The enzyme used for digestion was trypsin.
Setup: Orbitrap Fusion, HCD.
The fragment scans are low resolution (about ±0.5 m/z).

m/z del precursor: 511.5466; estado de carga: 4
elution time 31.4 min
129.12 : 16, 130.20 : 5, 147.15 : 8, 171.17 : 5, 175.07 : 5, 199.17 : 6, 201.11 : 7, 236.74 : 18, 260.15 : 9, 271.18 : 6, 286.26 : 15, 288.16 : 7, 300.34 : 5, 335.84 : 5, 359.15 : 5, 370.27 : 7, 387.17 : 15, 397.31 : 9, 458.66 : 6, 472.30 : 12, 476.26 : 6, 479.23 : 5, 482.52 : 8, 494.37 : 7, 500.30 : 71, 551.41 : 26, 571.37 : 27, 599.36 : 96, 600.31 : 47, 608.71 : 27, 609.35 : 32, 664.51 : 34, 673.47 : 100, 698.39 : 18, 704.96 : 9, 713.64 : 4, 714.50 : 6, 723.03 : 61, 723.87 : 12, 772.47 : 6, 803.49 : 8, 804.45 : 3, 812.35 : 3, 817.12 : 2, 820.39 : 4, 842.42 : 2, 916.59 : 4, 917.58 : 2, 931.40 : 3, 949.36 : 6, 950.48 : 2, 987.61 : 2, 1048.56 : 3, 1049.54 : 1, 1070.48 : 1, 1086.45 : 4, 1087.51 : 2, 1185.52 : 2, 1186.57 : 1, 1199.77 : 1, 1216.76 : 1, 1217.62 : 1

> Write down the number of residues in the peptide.
17 residues.

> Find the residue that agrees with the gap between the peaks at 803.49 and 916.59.
A residue mass of 113.08, that of leucine or isoleucine (L/I), matches the observed gap of 113.10.

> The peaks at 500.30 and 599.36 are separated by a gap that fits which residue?
A gap of 99.06 fits valine (V), residue mass 99.07.

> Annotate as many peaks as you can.
y1 +K (147.15); y2 +L (260.15); y3 +H (397.31); y3²⁺ (199.17); y6 +LRH (803.49); y7 +L (916.59); y8 +A (987.61); y8²⁺ (494.37); y9²⁺ +N (551.41); y10 +D (1216.76); y10²⁺ (608.71); y11²⁺ +E (673.47); y12²⁺ +V (723.03); y13²⁺ +V (772.47); b2 +MR (288.16); b3 +V (387.17); b4 +L (500.30); b5 +V (599.36); b5²⁺ (300.34); b6 +V (698.39); y1-H2O (129.12); y11-H2O²⁺ (664.51); b2-NH3 (271.18); b3-NH3 (370.27); a3 (359.15); a5 (571.37); b5+i (600.31); y6+i (804.45); y7+i (917.58)

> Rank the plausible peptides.
MRVLVVEDNALLRHHLK
Probability: 99%

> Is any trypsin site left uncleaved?
The peptide has 2, after R2 and R13.

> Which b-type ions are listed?
b2, b3, b4, b5 and b6.